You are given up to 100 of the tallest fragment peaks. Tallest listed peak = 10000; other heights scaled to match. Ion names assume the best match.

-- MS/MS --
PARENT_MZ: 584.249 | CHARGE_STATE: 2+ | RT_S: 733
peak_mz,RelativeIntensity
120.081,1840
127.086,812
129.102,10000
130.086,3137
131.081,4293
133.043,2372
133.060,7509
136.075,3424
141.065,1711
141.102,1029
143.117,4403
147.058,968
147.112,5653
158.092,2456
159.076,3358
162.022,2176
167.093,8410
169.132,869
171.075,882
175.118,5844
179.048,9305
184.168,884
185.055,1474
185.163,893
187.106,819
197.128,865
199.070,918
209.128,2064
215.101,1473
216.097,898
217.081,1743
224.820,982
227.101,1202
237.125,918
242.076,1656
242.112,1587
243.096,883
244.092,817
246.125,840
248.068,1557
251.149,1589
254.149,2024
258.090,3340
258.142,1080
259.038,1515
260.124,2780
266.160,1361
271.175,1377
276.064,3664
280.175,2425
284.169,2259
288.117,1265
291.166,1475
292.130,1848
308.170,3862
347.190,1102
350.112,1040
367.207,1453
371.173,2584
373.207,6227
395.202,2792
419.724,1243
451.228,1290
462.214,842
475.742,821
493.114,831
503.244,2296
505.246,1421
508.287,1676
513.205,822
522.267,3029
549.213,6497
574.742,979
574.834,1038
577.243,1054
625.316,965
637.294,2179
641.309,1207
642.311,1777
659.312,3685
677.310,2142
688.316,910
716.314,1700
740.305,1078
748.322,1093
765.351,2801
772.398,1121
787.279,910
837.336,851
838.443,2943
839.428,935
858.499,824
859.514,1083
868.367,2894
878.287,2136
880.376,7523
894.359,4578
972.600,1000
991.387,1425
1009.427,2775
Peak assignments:
m/z 175.118: y1
m/z 451.228: y3
m/z 522.267: y4
m/z 637.294: y5
m/z 765.351: y6
m/z 880.376: y7
m/z 1009.427: y8
m/z 159.076: b1
m/z 288.117: b2
m/z 158.092: y1-NH3
m/z 505.246: y4-NH3
m/z 748.322: y6-NH3
m/z 131.081: a1
m/z 260.124: a2
m/z 120.081: imm F
Possible identities:
#1 [Carbamidomethyl]-TEDQDAFER: probable
Modifications: carbamidomethylation on the N-terminus
Theoretical neutral mass: 1166.4840 Da
Bond coverage: 7 of 8
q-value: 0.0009

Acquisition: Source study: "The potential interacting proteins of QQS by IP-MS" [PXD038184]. In terms of species, the sample is from Arabidopsis thaliana. Recorded for this sample: material: anthers; time: flower stage 12-15; extract: immunoprecipitate. Protein digestion was performed with trypsin. Instrument used: LTQ. Fragmentation used: HCD.